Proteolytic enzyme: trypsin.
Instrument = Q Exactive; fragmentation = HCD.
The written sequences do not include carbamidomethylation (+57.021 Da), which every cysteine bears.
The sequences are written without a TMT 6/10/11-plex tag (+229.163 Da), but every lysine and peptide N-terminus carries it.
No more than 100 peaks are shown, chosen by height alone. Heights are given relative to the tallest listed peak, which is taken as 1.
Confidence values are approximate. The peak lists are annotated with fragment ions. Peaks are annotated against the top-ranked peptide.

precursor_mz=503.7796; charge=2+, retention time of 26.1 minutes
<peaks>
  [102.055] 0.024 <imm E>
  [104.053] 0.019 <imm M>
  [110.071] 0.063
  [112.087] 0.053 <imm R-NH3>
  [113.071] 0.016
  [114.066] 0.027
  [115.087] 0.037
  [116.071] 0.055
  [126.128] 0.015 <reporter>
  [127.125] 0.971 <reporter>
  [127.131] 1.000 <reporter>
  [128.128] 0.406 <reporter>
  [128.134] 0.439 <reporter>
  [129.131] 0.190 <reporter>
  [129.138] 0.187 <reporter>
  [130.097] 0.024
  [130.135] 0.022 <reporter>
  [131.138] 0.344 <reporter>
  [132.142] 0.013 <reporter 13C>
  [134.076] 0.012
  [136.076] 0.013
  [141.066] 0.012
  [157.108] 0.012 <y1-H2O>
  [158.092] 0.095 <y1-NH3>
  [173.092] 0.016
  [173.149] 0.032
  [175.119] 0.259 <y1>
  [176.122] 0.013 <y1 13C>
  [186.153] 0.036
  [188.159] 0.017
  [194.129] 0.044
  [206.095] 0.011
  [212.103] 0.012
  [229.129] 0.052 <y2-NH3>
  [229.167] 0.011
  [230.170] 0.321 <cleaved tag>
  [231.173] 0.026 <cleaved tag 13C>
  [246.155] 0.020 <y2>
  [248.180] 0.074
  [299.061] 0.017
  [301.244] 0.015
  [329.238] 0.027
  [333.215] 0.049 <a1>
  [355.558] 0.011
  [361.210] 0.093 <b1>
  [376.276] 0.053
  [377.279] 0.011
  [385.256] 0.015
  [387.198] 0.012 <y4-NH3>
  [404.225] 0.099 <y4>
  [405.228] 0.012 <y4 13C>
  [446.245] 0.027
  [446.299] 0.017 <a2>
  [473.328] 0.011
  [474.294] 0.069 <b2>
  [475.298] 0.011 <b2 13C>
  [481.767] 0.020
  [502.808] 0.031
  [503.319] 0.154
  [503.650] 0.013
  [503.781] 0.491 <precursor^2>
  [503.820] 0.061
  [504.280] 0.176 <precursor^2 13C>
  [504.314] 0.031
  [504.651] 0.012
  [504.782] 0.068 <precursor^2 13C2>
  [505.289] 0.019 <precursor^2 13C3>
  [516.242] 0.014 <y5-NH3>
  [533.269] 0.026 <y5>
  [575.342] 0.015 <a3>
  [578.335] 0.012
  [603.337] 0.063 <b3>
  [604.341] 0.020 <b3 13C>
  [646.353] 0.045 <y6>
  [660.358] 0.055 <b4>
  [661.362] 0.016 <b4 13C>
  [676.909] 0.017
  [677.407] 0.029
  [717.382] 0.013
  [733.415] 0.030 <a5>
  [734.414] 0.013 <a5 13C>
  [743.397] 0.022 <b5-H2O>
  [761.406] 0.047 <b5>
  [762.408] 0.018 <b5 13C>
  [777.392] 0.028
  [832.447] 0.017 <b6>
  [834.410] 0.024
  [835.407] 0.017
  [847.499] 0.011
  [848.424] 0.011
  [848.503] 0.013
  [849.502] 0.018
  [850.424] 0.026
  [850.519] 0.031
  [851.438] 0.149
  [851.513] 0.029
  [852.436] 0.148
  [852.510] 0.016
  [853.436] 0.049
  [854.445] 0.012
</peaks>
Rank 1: MIEGTAR - very high, 99%
PTMs: only the fixed ones
Chemical formula: C39[13C]4H76N11[15N]O13S
Theoretical neutral mass: 1005.5480 Da
Precursor error: -3.3 ppm
Intensity explained: 78%
Backbone bonds with an ion: 6 of 6
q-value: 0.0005
Measured neutral mass: 1005.545 Da
Order taken from the database: none